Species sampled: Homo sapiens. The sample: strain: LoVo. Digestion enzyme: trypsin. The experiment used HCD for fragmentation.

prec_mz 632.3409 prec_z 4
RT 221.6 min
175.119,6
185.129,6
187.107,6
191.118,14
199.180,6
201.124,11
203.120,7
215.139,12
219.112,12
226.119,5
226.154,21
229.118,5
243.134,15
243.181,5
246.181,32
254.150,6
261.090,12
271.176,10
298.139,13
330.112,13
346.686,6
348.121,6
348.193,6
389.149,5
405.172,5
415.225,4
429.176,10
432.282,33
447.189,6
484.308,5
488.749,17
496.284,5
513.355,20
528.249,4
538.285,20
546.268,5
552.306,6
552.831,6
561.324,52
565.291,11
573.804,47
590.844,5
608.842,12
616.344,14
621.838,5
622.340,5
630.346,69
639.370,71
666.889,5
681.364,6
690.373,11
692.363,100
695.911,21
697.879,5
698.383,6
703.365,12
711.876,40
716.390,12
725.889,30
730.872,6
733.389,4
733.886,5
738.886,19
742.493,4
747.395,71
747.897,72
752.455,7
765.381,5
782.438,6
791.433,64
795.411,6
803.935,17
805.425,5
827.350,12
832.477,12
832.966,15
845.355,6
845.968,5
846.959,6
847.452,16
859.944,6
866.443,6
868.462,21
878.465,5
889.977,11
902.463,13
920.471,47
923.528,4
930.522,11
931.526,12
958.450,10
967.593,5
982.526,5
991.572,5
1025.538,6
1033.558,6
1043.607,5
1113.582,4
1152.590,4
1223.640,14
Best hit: (+43.01)-KVNDKNPHVALYALEVMESVVK (high)
Modified residues: carbamylation on the N-terminus; Formula: C112H184N30O34S; Theoretical neutral mass: 2525.3312 Da; Matched intensity: 61%; Backbone bonds with an ion: 13 of 21; Species: Homo sapiens; Measured neutral mass: 2525.334 Da; Residues whose order the peaks leave open: K1-V2, N3-H8, S19-V20, V21-K22
Ion assignments: y2 (246.18), y4 (432.28), y5 (561.32), y6 (692.36), y6²⁺ (346.69), y7 (791.43), y8 (920.47), y9 (1033.56), b2 (271.18), b8²⁺ (488.75), b9²⁺ (538.29), b10²⁺ (573.80), b11²⁺ (630.35), b12²⁺ (711.88), b13²⁺ (747.40), b14²⁺ (803.94), b15²⁺ (868.46), y8-H2O (902.46), b2-NH3 (254.15), b10-NH3²⁺ (565.29), b11-NH3²⁺ (621.84), b12-NH3²⁺ (703.37), b13-NH3²⁺ (738.89), b15-NH3²⁺ (859.94), a2 (243.18), int(AL) (185.13), int(SV) (187.11), int(EV-CO) (201.12), int(LE-CO) (215.14), int(EV) (229.12), int(LE) (243.13), int(ME) (261.09), int(MES-H2O) (330.11), int(MES) (348.12), int(ALY) (348.19), int(VMES) (447.19), b11-NH3²⁺ iso1 (622.34), b13²⁺ iso1 (747.90)